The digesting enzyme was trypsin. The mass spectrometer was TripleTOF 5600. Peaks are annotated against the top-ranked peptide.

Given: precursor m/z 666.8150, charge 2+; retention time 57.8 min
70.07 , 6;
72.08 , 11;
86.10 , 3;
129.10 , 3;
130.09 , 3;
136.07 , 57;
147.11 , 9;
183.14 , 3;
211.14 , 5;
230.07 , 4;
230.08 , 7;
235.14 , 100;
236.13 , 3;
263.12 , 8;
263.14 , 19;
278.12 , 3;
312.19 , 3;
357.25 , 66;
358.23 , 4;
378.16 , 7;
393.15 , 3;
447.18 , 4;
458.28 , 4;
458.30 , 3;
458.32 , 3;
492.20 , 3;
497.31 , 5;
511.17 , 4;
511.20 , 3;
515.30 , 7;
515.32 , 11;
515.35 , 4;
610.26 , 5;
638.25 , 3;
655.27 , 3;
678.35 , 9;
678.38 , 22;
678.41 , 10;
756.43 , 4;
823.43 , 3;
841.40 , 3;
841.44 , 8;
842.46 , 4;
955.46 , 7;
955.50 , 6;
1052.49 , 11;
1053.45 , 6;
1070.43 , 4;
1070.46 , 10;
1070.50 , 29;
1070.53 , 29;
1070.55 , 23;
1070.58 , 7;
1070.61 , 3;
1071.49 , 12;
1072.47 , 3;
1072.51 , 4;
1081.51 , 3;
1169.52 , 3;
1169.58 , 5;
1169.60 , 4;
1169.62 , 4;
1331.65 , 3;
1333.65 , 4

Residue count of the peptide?
The peptide is 11 residues long.

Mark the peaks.
y1 +K at 147.11, y3 +PL at 357.25, y4 +T at 458.30, y5 +G at 515.32, y6 +Y at 678.38, y7 +Y at 841.44, y8 +N at 955.50, y9 +D at 1070.50, y10 +V at 1169.58, b2 +YV at 263.14, b3 +D at 378.16, b4 +N at 492.20, b5 +Y at 655.27, y1-H2O at 129.10, y1-NH3 at 130.09, y5-H2O at 497.31, y7-H2O at 823.43, y9-H2O at 1052.49, y9-NH3 at 1053.45, b5-NH3 at 638.25, b10-NH3 at 1169.52, a2 at 235.14, PL internal at 211.14, NY internal at 278.12, TPL internal at 312.19, imm(P) at 70.07, imm(V) at 72.08, imm(L/I) at 86.10, imm(Y) at 136.07

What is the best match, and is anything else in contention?
* YVDNYYGTPLK (99%)

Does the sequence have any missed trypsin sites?
No missed cleavages.

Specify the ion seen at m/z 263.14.
m/z 263.14 is labelled b2, which refers to the first 2 residues (YV), charge 1+.

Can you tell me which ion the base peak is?
For m/z 235.14, the assignment is a2: the first 2 residues (YV), charge 1+, minus CO.